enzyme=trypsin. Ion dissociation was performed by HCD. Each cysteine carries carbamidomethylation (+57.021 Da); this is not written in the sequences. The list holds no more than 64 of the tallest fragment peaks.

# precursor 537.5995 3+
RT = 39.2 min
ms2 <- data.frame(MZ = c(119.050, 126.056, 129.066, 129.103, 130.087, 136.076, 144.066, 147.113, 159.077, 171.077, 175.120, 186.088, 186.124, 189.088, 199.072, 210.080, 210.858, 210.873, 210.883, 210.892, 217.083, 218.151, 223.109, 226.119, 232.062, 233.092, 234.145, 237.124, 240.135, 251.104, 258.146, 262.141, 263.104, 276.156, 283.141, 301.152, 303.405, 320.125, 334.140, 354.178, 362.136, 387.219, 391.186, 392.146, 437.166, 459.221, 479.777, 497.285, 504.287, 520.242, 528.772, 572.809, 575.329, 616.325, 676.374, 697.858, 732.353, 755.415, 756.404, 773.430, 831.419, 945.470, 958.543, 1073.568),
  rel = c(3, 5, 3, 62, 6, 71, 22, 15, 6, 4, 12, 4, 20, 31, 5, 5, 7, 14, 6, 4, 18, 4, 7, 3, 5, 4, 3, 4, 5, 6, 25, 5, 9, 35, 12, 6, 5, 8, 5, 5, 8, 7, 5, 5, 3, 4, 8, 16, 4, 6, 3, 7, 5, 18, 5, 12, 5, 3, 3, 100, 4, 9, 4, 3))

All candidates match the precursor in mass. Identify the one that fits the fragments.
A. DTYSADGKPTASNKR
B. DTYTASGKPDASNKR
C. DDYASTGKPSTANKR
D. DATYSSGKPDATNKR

Answer: A (DTYSADGKPTASNKR). Counting the matched b and y ions gives 13 for A, 6 for B, 6 for C and 2 for D.

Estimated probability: 99%
Peak assignments: 136.076 -> immonium Y; 159.077 -> SA internal; 175.120 -> y1; 186.124 -> GK internal; 189.088 -> a2; 199.072 -> b2-H2O; 217.083 -> b2; 223.109 -> YS-CO internal; 233.092 -> YS-H2O internal; 251.104 -> YS internal; 301.152 -> DGK internal; 362.136 -> b3-H2O; 387.219 -> y7++; 437.166 -> YSAD internal; 479.777 -> y9++; 504.287 -> y4; 528.772 -> y10-NH3++; 572.809 -> y11++; 575.329 -> y5; 616.325 -> y12++; 676.374 -> y6; 697.858 -> y13++; 755.415 -> y7-H2O; 756.404 -> y7-NH3; 773.430 -> y7; 958.543 -> y9; 1073.568 -> y10